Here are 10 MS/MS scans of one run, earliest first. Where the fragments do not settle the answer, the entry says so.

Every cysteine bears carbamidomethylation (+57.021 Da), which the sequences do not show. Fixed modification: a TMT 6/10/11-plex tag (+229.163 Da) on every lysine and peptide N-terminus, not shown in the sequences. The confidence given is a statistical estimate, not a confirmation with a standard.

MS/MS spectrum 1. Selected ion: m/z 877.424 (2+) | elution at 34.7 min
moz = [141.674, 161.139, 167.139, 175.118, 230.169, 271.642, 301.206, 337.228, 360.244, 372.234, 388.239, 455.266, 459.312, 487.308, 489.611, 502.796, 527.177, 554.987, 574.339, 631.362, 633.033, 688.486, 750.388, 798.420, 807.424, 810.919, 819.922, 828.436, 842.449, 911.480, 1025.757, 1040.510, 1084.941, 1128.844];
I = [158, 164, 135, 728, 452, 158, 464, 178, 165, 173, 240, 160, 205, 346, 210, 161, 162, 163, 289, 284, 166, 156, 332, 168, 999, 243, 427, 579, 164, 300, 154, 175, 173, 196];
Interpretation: ASVSGPNS(+79.97)PSETRR (low); or ASVSGPNSPS(+79.97)ETRR (very low); or ASVSGPNSPSET(+79.97)RR (very low)
These differ only in where the modification sits.
Matched peaks for the leading candidate: 175.118: y1, 230.169: intact tag, 301.206: b1, 360.244: a2, 388.239: b2, 459.312: a3, 487.308: b3, 574.339: b4, 631.362: b5, 828.436: precursor-H3PO4^2+, 842.449: b7, 911.480: b8-H3PO4

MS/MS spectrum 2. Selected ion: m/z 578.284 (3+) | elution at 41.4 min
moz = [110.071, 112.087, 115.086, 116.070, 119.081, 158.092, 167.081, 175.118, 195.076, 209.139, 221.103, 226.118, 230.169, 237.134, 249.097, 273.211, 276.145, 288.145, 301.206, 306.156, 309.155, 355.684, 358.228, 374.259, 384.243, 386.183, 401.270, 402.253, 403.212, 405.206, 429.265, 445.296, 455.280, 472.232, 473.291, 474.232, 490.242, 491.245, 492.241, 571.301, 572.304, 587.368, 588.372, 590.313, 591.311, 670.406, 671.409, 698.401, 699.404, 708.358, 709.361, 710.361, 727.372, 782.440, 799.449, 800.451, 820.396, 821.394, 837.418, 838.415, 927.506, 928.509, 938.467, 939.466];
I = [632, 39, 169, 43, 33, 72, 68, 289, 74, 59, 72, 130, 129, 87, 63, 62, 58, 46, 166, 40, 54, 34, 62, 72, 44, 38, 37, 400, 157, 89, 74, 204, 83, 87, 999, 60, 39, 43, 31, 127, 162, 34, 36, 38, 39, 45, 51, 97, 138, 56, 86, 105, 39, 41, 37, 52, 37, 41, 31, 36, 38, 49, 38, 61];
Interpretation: ATAPQTQHVS(+79.97)PMR (very high)
Matched peaks: 110.071: Imm-H, 112.087: Imm-R-NH3, 158.092: y1-NH3, 175.118: y1, 209.139: int HV-CO, 226.118: int PQ, 230.169: intact tag, 237.134: int HV, 273.211: a1, 301.206: b1, 306.156: y2, 374.259: a2, 384.243: b2-H2O, 386.183: y3-NH3, 402.253: b2, 403.212: y3, 445.296: a3, 455.280: b3-H2O, 472.232: y4-H3PO4, 473.291: b3, 571.301: y5-H3PO4, 670.406: a5, 698.401: b5, 708.358: y6-H3PO4, 799.449: b6, 927.506: b7

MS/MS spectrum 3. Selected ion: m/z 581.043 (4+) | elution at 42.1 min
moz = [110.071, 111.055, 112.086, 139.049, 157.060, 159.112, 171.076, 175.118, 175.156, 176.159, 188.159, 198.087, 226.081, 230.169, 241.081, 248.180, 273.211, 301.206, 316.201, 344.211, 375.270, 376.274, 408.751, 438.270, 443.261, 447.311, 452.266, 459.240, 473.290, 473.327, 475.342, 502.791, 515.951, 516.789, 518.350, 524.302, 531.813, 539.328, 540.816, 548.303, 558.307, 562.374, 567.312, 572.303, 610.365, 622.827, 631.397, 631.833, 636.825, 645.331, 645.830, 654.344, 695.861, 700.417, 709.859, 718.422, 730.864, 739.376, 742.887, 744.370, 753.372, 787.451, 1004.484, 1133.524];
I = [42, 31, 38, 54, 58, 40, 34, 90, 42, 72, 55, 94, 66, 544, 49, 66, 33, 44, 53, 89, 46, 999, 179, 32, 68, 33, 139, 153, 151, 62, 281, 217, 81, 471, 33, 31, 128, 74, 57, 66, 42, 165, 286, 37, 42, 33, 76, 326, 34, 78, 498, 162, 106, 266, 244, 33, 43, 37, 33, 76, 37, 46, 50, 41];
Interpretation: NDKSEEEQSSS(+79.97)SVK (moderate); or NDKSEEEQS(+79.97)SSSVK (very low); or NDKSEEEQSS(+79.97)SSVK (very low); or NDKSEEEQSSSS(+79.97)VK (very low)
These differ only in where the modification sits.
Matched peaks for the leading candidate: 230.169: intact tag, 316.201: y4-H3PO4^2+, 344.211: b1, 376.274: y1, 408.751: b3^2+, 443.261: b4-H2O^2+, 452.266: b4^2+, 459.240: b2, 473.290: int DK, 475.342: y2, 516.789: b5^2+, 562.374: y3, 572.303: b6-H2O^2+, 631.397: y4-H3PO4, 636.825: b7-H2O^2+, 645.830: b7^2+, 709.859: b8^2+, 718.422: y5-H3PO4, 744.370: b9-H2O^2+, 753.372: b9^2+

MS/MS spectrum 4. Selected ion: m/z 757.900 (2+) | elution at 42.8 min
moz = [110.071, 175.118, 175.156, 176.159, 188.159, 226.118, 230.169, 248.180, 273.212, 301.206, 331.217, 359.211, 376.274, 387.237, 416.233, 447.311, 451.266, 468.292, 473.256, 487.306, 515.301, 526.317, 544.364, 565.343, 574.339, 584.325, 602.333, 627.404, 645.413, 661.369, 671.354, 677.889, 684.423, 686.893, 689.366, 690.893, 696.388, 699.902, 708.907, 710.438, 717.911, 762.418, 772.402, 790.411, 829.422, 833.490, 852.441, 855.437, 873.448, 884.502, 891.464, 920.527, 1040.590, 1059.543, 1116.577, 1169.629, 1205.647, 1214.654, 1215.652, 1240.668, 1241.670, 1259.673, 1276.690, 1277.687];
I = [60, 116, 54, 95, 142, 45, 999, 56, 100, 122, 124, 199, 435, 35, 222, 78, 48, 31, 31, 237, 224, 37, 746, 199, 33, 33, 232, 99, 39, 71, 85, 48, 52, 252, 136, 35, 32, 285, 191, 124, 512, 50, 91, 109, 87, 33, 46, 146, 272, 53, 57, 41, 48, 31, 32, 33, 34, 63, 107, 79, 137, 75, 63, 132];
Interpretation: EGVSSTT(+79.97)PAK (high)
Matched peaks: 230.169: intact tag, 331.217: a1, 359.211: b1, 376.274: y1, 416.233: b2, 447.311: y2, 487.306: a3, 515.301: b3, 544.364: y3, 574.339: a4, 584.325: b4-H2O, 602.333: b4, 627.404: y4-H3PO4, 661.369: a5, 671.354: b5-H2O, 689.366: b5, 708.907: precursor-H3PO4^2+, 762.418: a6, 772.402: b6-H2O, 790.411: b6, 873.448: b7-H3PO4

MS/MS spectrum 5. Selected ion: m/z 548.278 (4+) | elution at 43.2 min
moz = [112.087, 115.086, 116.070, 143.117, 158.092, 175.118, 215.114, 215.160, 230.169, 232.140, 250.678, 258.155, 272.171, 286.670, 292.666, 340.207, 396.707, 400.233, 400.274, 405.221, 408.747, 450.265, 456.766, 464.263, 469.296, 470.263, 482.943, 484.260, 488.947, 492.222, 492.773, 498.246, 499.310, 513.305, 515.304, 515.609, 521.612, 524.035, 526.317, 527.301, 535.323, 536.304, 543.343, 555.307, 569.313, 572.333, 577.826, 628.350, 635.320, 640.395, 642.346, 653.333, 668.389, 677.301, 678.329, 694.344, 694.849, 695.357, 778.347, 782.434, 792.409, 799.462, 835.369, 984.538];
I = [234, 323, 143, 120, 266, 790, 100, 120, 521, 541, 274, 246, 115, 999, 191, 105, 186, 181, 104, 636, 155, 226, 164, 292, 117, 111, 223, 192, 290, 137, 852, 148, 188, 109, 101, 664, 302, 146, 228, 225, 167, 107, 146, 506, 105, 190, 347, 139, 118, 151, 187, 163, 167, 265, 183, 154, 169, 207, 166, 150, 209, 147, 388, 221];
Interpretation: RADLNQGIGEPQS(+79.97)PSRR (very high)
Matched peaks: 112.087: Imm-R-NH3, 158.092: y1-NH3, 175.118: y1, 230.169: intact tag, 258.155: y4^2+, 286.670: b3^2+, 292.666: y5-H3PO4^2+, 400.233: b5^2+, 405.221: y7-H3PO4^2+, 464.263: b6^2+, 484.260: b7-NH3^2+, 492.773: b7^2+, 515.304: y4, 555.307: b3-NH3, 569.313: b9-NH3^2+, 572.333: b3, 577.826: b9^2+, 642.346: b10^2+, 668.389: b4-NH3, 782.434: b5-NH3, 799.462: b5, 984.538: b7

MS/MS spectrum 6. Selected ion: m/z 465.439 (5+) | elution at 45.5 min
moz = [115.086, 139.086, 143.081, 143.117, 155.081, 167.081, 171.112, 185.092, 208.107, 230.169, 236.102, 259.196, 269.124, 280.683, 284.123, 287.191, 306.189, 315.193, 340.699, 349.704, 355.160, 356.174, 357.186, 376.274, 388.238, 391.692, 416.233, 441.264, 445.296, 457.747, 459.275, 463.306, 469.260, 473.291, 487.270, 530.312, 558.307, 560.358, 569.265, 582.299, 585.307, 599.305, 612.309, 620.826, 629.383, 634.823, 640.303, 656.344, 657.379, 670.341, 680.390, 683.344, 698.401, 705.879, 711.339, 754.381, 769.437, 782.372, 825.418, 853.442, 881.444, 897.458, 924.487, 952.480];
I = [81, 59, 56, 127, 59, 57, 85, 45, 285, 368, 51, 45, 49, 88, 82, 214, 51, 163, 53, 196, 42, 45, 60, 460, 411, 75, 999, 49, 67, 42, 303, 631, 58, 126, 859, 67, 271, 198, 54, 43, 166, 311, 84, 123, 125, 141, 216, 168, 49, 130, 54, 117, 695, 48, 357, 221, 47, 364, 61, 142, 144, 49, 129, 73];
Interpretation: GEAAAERPGEAAVASS(+79.97)PSK (high)
Matched peaks: 115.086: int AA-CO, 143.081: int AA, 143.117: int AV-CO, 155.081: int PG, 167.081: int PS-H2O, 171.112: int AV, 185.092: int PS, 230.169: intact tag, 259.196: a1, 280.683: y3^2+, 284.123: int PGE, 287.191: b1, 315.193: y4-H3PO4^2+, 355.160: int PGEA, 357.186: int AER, 376.274: y1, 388.238: a2, 416.233: b2, 445.296: y2-H2O, 457.747: b7^2+, 459.275: a3, 463.306: y2, 469.260: b3-H2O, 487.270: b3, 530.312: a4, 558.307: b4, 560.358: y3, 599.305: b10^2+, 629.383: y4-H3PO4, 634.823: b11^2+, 670.341: b12^2+, 897.458: b7-NH3

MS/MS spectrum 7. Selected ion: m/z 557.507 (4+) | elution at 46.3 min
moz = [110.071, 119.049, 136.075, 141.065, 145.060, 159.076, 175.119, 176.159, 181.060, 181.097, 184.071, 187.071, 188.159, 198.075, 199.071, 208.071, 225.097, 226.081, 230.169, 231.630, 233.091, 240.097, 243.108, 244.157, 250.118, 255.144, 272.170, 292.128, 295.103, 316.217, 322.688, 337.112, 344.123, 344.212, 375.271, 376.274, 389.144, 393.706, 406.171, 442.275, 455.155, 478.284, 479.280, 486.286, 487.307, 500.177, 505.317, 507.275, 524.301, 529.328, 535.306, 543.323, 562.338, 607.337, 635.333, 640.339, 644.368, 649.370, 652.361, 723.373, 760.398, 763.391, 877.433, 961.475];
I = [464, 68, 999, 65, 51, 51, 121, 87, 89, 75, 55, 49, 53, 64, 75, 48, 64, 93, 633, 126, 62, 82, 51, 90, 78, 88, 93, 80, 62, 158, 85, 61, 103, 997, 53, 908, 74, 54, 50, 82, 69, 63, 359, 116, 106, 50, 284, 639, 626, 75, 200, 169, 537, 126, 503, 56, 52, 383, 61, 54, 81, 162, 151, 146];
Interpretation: NYQQNYQNS(+79.97)ESGEK (moderate); or NYQQNY(+79.97)QNSESGEK (very low)
These differ only in where the modification sits.
Matched peaks for the leading candidate: 136.075: Imm-Y, 145.060: int SG, 159.076: int GE-CO, 187.071: int GE, 230.169: intact tag, 243.108: int QN, 244.157: y2-H2O^2+, 292.128: int YQ, 316.217: a1, 344.212: b1, 376.274: y1, 406.171: int QNY, 479.280: a2, 487.307: y2-H2O, 505.317: y2, 507.275: b2, 562.338: y3, 607.337: a3, 635.333: b3, 649.370: y4, 760.398: y5-H2O, 763.391: b4, 877.433: b5, 961.475: y7-H3PO4

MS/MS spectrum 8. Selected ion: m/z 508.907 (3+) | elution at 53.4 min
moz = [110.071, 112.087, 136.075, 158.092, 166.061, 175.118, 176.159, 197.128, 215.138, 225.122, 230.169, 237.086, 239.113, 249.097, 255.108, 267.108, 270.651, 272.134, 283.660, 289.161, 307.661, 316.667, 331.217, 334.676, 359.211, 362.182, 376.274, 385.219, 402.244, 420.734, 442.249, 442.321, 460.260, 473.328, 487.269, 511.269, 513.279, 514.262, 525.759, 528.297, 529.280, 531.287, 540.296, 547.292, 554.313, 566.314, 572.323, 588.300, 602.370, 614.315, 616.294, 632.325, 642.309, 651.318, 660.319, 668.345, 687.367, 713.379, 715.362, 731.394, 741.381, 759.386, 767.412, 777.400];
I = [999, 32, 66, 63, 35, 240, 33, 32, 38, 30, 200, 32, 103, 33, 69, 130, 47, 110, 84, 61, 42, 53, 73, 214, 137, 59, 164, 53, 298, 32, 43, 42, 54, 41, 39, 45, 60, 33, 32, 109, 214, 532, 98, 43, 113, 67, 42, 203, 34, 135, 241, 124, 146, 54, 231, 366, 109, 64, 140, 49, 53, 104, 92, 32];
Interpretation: ETS(+79.97)MVHELNR (high)
Matched peaks: 110.071: Imm-H, 112.087: Imm-R-NH3, 158.092: y1-NH3, 175.118: y1, 230.169: intact tag, 239.113: int HE-CO, 249.097: int HE-H2O, 267.108: int HE, 272.134: y2-NH3, 289.161: y2, 331.217: a1, 334.676: y5^2+, 359.211: b1, 385.219: y3-NH3, 402.244: y3, 442.249: b2-H2O, 460.260: b2, 513.279: y4-H2O, 514.262: y4-NH3, 529.280: b3-H3PO4, 531.287: y4, 651.318: y5-NH3, 660.319: b4-H3PO4, 668.345: y5, 759.386: b5-H3PO4, 767.412: y6

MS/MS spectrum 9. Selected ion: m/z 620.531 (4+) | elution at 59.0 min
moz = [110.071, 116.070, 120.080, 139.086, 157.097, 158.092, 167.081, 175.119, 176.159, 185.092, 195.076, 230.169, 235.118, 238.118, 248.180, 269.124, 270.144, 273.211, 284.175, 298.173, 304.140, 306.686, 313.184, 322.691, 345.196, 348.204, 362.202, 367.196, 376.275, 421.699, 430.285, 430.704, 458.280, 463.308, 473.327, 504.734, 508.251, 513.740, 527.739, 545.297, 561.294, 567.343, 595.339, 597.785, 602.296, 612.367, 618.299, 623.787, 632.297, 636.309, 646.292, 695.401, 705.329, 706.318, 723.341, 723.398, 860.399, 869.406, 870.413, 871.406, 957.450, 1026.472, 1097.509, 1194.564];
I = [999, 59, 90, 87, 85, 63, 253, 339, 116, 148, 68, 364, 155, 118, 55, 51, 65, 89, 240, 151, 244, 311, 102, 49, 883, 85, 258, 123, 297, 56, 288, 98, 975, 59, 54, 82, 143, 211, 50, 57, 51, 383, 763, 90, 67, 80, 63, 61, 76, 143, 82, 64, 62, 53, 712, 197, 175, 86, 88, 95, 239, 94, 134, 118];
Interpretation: DLHQPSLS(+79.97)PAS(+79.97)PHSQGFER (high); or DLHQPS(+79.97)LSPAS(+79.97)PHSQGFER (very low)
These differ only in where the modification sits.
Matched peaks for the leading candidate: 110.071: Imm-H, 120.080: Imm-F, 157.097: int PS-CO, 158.092: y1-NH3, 167.081: int PS-H2O, 175.119: y1, 185.092: int PS, 230.169: intact tag, 235.118: int PH, 298.173: b3^2+, 345.196: b1, 362.202: b4^2+, 421.699: y7-H2O^2+, 430.285: a2, 430.704: y7^2+, 458.280: b2, 508.251: y4, 513.740: y9-H3PO4^2+, 545.297: b8-H3PO4^2+, 567.343: a3, 595.339: b3, 597.785: y11-H3PO4^2+, 618.299: y5-H2O, 636.309: y5, 695.401: a4, 705.329: y6-H2O, 706.318: y6-NH3, 723.341: y6, 723.398: b4, 860.399: y7, 957.450: y8, 1026.472: y9-H3PO4, 1097.509: y10-H3PO4, 1194.564: y11-H3PO4

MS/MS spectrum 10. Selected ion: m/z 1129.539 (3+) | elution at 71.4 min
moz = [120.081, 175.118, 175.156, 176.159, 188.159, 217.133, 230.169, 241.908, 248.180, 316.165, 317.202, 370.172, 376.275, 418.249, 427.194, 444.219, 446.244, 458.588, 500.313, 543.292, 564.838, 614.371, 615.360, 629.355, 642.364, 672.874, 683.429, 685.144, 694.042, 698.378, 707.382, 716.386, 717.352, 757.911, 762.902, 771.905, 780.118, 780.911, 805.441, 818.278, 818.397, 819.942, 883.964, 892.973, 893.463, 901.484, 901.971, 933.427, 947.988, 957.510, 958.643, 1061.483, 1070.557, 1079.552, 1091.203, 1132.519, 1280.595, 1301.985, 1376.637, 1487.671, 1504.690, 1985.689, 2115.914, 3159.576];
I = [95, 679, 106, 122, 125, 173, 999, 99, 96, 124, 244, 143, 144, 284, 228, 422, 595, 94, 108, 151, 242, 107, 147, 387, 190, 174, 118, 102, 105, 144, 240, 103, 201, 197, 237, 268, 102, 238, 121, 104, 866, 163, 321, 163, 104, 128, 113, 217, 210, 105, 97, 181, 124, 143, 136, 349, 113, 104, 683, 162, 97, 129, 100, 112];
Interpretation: SEPVKEESS(+79.97)ELEQPFAQDTSSVGPDR (high); or SEPVKEES(+79.97)SELEQPFAQDTSSVGPDR (very low)
These differ only in where the modification sits.
Matched peaks for the leading candidate: 120.081: Imm-F, 175.118: y1, 230.169: intact tag, 316.165: int PFA, 317.202: b1, 370.172: y3-NH3, 418.249: a2, 427.194: y4-NH3, 444.219: y4, 446.244: b2, 500.313: b5^2+, 543.292: b3, 564.838: b6^2+, 614.371: a4, 629.355: b7^2+, 642.364: b4, 672.874: b8^2+, 683.429: int EPVK, 707.382: b9-H3PO4^2+, 717.352: y7, 771.905: b10-H3PO4^2+, 818.397: y8, 892.973: b12-H3PO4^2+, 933.427: y9, 1061.483: y10, 1132.519: y11, 1376.637: y13, 1487.671: y14-NH3, 1504.690: y14

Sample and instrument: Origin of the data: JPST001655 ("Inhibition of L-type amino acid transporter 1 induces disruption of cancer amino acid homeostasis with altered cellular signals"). Sample source (organism): Homo sapiens. Conditions of this sample: material: biliary tract cancer cells; strain: KKU-055; time: 30 min; extract: Fe(III)-IMAC phosphopeptide enrichment. The digest was prepared with trypsin. Acquisition was done on Q Exactive.